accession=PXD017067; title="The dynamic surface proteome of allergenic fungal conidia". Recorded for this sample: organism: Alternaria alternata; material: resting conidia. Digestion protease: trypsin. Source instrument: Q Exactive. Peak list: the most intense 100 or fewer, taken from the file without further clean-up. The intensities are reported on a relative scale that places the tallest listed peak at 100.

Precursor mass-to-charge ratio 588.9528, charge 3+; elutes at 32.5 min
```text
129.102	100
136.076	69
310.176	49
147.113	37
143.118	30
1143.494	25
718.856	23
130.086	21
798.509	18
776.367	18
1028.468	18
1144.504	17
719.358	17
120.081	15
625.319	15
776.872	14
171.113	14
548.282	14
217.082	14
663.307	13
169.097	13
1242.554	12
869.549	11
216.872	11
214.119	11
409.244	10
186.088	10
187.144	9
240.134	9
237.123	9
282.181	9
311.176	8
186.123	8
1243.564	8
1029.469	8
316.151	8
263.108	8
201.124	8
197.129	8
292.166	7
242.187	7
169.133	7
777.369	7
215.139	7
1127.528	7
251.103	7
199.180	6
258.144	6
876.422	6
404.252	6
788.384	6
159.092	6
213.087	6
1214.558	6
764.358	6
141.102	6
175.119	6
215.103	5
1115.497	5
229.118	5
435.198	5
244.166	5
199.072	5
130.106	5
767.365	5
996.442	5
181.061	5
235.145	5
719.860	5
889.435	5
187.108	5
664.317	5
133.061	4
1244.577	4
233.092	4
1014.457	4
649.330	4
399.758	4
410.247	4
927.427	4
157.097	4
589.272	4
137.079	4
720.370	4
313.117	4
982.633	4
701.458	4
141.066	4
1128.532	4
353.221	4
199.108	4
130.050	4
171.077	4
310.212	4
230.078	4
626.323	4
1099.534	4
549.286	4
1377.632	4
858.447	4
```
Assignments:
147.11  y(1)
310.18  y(2)
409.24  y(3)
625.32  y(5)
788.38  y(6)
889.44  y(7)
718.86  y(11)(2+)
776.37  y(12)(2+)
214.12  b(3)
876.42  b(8)
129.10  y(1)-H2O
130.09  y(1)-NH3
292.17  y(2)-H2O
1099.53  y(9)-H2O
767.37  y(12)-H2O(2+)
186.12  a(3)
316.15  internal SEV
435.20  internal DYR
548.28  internal DYRL
136.08  Imm-Y
130.11  y(1)-H2O iso1
137.08  Imm-Y iso1
410.25  y(3) iso1
549.29  internal DYRL iso1
626.32  y(5) iso1
719.36  y(11)(2+) iso1
719.86  y(11)(2+) iso2
776.87  y(12)(2+) iso1
777.37  y(12)(2+) iso2
ID: GGVDYRLDTYSEVYK
Estimated confidence: very high
Other contenders: none close
Modifications: none; Elemental formula: C79H117N19O27; Calculated mass: 1763.8366 Da; Matched intensity: 48%; Measured neutral mass: 1763.837 Da
Apparently also in the isolation window: AVANVNDTIAPALIKEK/3 at m/z 589.67, with b(2) 171.11, y(3) 404.25, y(6) 701.46, y(7) 798.51, y(8) 869.55, y(9) 982.63